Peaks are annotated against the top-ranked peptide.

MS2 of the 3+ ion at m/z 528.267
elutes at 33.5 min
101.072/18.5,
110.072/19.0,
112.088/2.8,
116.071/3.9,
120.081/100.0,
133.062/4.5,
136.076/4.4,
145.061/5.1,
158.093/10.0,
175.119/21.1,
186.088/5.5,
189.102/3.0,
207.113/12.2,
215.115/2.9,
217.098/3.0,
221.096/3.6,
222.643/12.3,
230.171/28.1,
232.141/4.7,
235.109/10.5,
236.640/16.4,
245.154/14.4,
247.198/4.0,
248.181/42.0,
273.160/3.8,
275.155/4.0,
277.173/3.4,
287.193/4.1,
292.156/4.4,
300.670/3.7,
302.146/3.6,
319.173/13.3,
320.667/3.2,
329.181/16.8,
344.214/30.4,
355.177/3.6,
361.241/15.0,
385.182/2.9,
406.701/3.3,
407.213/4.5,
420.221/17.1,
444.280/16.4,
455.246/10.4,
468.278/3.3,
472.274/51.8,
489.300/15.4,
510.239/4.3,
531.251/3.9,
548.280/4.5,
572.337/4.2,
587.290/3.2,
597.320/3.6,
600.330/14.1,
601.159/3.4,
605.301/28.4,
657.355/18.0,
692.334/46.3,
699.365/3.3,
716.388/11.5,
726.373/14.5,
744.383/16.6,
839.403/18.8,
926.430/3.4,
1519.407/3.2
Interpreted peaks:
- 175.119: y1 +R
- 232.141: y2 +G
- 319.173: y3 +S
- 420.221: y4 +T
- 548.280: y5 +Q
- 605.301: y6 +G
- 692.334: y7 +S
- 839.403: y8 +F
- 926.430: y9 +S
- 287.193: b1 +[TMT6plex]-G
- 344.214: b2 +G
- 472.274: b3 +Q
- 600.330: b4 +Q
- 657.355: b5 +G
- 744.383: b6 +S
- 158.093: y1-NH3
- 215.115: y2-NH3
- 302.146: y3-NH3
- 531.251: y5-NH3
- 587.290: y6-H2O
- 455.246: b3-NH3
- 726.373: b6-H2O
- 444.280: a3
- 572.337: a4
- 716.388: a6
- 145.061: internal GS
- 186.088: internal GQ
- 207.113: internal SF-CO
- 217.098: internal SF-H2O
- 235.109: internal SF
- 101.072: Imm-Q
- 112.088: Imm-R-NH3
- 120.081: Imm-F
- 230.171: tag ion
Proposed peptide: [TMT6plex]-GGQQGSFSGQTSGR
Confidence: 0.99
Molecular formula: C61[13C]4H104N21[15N]O24; Theoretical neutral mass: 1581.7698 Da; Matched intensity: 71%; Taxon: Mus musculus; Order not shown by the fragments: none

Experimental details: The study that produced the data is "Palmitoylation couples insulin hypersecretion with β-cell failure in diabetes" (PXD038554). Sample origin: Mus musculus. Sample conditions: material: pancreatic islets; extract: acyl-RAC palmitoylated protein enrichment. The protease used was trypsin. The measurements were made on Q Exactive HF.